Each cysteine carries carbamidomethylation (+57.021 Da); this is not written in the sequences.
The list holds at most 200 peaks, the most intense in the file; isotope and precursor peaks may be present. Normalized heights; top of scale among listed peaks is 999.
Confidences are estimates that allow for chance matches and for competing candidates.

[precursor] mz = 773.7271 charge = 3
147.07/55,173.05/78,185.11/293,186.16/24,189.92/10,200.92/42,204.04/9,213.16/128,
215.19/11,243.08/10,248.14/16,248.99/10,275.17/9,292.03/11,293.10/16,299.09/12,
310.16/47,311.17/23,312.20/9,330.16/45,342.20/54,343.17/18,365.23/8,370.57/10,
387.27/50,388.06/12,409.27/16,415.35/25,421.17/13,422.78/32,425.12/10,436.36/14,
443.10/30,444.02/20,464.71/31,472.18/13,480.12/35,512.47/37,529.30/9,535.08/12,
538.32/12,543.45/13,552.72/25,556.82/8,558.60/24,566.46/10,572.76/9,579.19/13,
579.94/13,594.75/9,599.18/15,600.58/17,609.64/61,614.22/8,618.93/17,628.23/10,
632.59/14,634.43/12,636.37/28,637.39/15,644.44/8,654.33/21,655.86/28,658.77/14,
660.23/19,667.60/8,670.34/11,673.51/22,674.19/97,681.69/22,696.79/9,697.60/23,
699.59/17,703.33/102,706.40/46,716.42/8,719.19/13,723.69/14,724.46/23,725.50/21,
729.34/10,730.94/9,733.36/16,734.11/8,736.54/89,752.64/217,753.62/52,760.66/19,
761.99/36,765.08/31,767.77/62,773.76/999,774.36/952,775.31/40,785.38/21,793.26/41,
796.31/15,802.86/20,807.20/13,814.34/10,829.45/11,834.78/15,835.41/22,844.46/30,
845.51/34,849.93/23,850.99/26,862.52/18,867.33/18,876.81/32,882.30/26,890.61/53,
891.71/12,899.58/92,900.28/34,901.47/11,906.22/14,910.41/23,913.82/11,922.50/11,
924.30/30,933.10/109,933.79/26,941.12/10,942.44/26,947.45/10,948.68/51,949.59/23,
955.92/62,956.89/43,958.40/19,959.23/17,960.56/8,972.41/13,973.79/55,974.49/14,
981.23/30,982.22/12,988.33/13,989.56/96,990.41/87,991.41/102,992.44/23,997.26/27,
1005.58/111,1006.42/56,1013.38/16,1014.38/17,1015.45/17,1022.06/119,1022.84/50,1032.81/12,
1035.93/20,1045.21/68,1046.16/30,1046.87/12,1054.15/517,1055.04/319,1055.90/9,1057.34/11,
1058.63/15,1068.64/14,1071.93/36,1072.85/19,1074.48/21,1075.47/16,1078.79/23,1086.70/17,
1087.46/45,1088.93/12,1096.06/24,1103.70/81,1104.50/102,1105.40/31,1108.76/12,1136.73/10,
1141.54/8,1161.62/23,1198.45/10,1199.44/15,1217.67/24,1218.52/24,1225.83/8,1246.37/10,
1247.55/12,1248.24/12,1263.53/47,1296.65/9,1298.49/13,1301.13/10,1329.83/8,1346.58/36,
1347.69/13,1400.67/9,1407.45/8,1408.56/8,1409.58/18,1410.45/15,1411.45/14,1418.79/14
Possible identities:
1. LVEIIRGEM(ox)TSDDAHNLVYK (0.99)
Formula: C100H163N27O34S | Calculated monoisotopic mass: 2318.1576 Da | Bonds covered: 15 of 19 | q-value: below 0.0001 | Source protein: 3-hydroxybutyryl-CoA dehydrogenase (HMPREF0389_00746, D6GPX3) | Location: 147-166 | Organism: Filifactor alocis | Measured neutral mass: 2318.159 Da | Residues the ladder does not order: I5-R6, G7-E8, M9-T10
Peak identities:
| m/z | ion |
|---|---|
| 147.07 | y1 |
| 185.11 | a2 |
| 213.16 | b2 |
| 310.16 | y2 |
| 342.20 | b3 |
| 387.27 | y6++ |
| 409.27 | y3 |
| 636.37 | y5 |
| 637.39 | y5 M+1 |
| 703.33 | y18+++ |
| 706.40 | b6-H2O |
| 724.46 | b6 |
| 767.77 | precursor-H2O+++ |
| 844.46 | y7 |
| 890.61 | b16-H2O++ |
| 899.58 | b16++ |
| 933.10 | y16++ |
| 955.92 | b17++ |
| 989.56 | y17++ |
| 1005.58 | b18++ |
| 1045.21 | y18-H2O++ |
| 1054.15 | y18++ |
| 1074.48 | y9 |
| 1075.47 | y9 M+1 |
| 1087.46 | b19++ |
| 1103.70 | y19++ |
| 1161.62 | y10 |
| 1409.58 | y12 |
| 1410.45 | y12 M+1 |

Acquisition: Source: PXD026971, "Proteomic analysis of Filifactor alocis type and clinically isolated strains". Species: Filifactor alocis. Sample details: material: cells; medium: fastidious anaerobe agar; time: 3 days; extract: tryptic digest (PreOmics iST). The protease used was trypsin. Instrument used: Orbitrap Fusion. Fragmentation used: HCD. Fragment tolerance: 0.5 m/z.